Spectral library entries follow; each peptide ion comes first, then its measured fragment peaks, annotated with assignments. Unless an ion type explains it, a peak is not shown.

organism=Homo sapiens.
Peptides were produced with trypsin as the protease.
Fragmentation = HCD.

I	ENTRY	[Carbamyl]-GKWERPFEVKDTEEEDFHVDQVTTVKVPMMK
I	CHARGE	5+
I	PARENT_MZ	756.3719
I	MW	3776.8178
> 104.053:121 "imm M"
> 110.071:245 "imm H"
> 120.081:481 "imm F"
> 129.102:1000 "y1-H2O"
> 130.086:203 "y1-NH3"
> 147.113:347 "y1"
> 278.153:156 "y2"
> 506.247:432 "y4"
> 587.311:499 "y15+++"
> 605.315:216 "y5"
> 688.868:110 "y12++"
> 733.419:263 "y6"
> 738.406:197 "y13++"
> 752.969:271 "precursor-NH3^5"
> 753.167:377 "precursor-NH3^5 M+1"
> 753.367:548 "precursor-NH3^5 M+2"
> 753.568:440 "precursor-NH3^5 M+3"
> 768.353:112 "b18+++"
> 806.924:97 "y14++"
> 832.487:111 "y7"
> 869.423:100 "y22+++"
> 882.403:164 "b21+++"
> 915.420:116 "b22+++"
> 933.529:148 "y8"
> 943.441:154 "b15-H2O++"
> 944.460:102 "b7"
> 1001.453:99 "b16-NH3++"
> 1009.969:261 "b16++"
> 1010.461:407 "b16++ M+1"
> 1034.578:101 "y9"
> 1073.522:150 "b8"
> 1083.497:121 "b17++"
Chance of being right: 0.99

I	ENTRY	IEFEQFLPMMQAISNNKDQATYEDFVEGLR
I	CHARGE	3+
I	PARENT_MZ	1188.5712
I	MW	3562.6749
> 101.071:64 "imm Q"
> 120.081:241 "imm F"
> 175.119:122 "y1"
> 215.139:249 "a2"
> 240.097:45 "EQ-H2O internal"
> 243.133:654 "b2"
> 249.123:84 "EF-CO internal"
> 258.108:120 "EQ internal"
> 259.108:53 "EF-H2O internal"
> 261.159:47 "FL internal"
> 276.134:77 "QF internal"
> 277.118:287 "EF internal"
> 345.223:172 "y3"
> 372.193:67 "b3-H2O"
> 387.166:99 "FEQ-H2O internal"
> 389.217:61 "QFL internal"
> 390.201:216 "b3"
> 405.176:334 "FEQ internal"
> 474.267:63 "y4"
> 488.198:74 "PMMQ internal"
> 501.230:54 "b4-H2O"
> 518.259:86 "EQFL internal"
> 519.242:124 "b4"
> 534.217:72 "EFEQ internal"
> 552.244:86 "FEQF internal"
> 559.236:90 "PMMQA internal"
> 573.335:50 "y5"
> 647.302:126 "b5"
> 672.320:99 "PMMQAI internal"
> 720.402:176 "y6"
> 766.375:64 "a6"
> 776.359:55 "b6-H2O"
> 777.350:63 "b6-NH3"
> 794.370:306 "b6"
> 835.429:61 "y7"
> 879.460:51 "a7"
> 907.456:128 "b7"
> 964.473:77 "y8"
> 993.461:103 "y17++"
> 1050.003:45 "y18++"
> 1127.535:68 "y9"
> 1228.579:78 "y10"
> 1299.624:46 "y11"
> 1320.609:121 "y23-NH3++"
> 1329.118:1000 "y23++"
> 1385.660:208 "y24++"
> 1427.682:51 "y12"
> 1459.192:140 "y25++"
> 1542.706:58 "y13"
Chance of being right: 0.99

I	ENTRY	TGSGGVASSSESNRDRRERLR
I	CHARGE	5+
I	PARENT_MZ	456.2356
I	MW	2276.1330
> 157.109:98 "y1-H2O"
> 159.076:469 "b2"
> 184.072:108 "GSG-H2O internal"
> 202.082:248 "GSG internal"
> 295.854:252 "y6+++"
> 342.140:403 "b5-H2O"
> 360.151:120 "b5"
> 431.225:164 "a6"
> 434.766:65 "y6-NH3++"
> 441.210:318 "b6-H2O"
> 443.278:557 "y6++"
> 452.834:177 "precursor-NH3^5"
> 459.221:179 "b6"
> 525.276:139 "y12+++"
> 554.291:336 "y13+++"
> 583.303:670 "y14+++"
> 606.980:1000 "y15+++"
> 635.872:118 "y9++"
> 640.001:113 "y16+++"
> 659.013:142 "y17+++"
> 678.012:213 "y18+++"
Chance of being right: 0.99

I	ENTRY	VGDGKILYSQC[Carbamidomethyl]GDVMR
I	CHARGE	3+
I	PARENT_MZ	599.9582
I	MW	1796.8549
> 101.071:190 "imm Q"
> 104.053:126 "imm M"
> 129.102:1000 "a2"
> 133.043:182 "imm C(cam)"
> 136.076:679 "imm Y"
> 157.097:248 "b2"
> 175.119:308 "y1"
> 186.123:208 "GK internal"
> 216.098:140 "SQ internal"
> 227.175:55 "IL internal"
> 272.124:69 "b3"
> 301.150:83 "DGK internal"
> 306.159:151 "y2"
> 333.086:63 "C[Carbamidomethyl]GD internal"
> 358.174:57 "GDGK internal"
> 369.157:93 "y6++"
> 405.227:390 "y3"
> 414.234:106 "DGKI internal"
> 424.181:105 "y7-H2O++"
> 457.240:83 "b5"
> 520.254:116 "y4"
> 552.314:54 "b6-H2O"
> 570.324:125 "b6"
> 577.275:665 "y5"
> 683.407:209 "b7"
> 737.306:781 "y6"
> 846.472:127 "b8"
> 848.338:138 "y7-NH3"
> 849.899:104 "y15++"
> 865.363:146 "y7"
> 933.504:64 "b9"
> 935.370:62 "y8-NH3"
> 952.396:326 "y8"
> 1115.459:185 "y9"
> 1228.544:169 "y10"
> 1341.629:77 "y11"
Chance of being right: 0.99

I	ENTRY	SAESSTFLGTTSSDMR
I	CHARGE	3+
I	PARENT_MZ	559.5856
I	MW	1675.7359
> 102.055:262 "imm E"
> 120.081:1000 "imm F"
> 131.081:907 "a2"
> 143.118:170 "LG-CO internal"
> 158.092:82 "y1-NH3"
> 159.076:601 "b2"
> 171.076:104 "ST-H2O internal"
> 171.113:106 "LG internal"
> 173.092:85 "AE-CO internal"
> 175.071:103 "SS internal"
> 175.119:748 "y1"
> 189.087:101 "ST internal"
> 201.086:119 "AE internal"
> 288.118:121 "b3"
> 306.159:766 "y2"
> 508.213:120 "y4"
> 595.250:376 "y5"
> 696.296:307 "y6"
> 797.353:156 "y7"
> 836.355:418 "y8-H2O"
> 854.368:576 "y8"
> 949.437:259 "y9-H2O"
Chance of being right: 0.99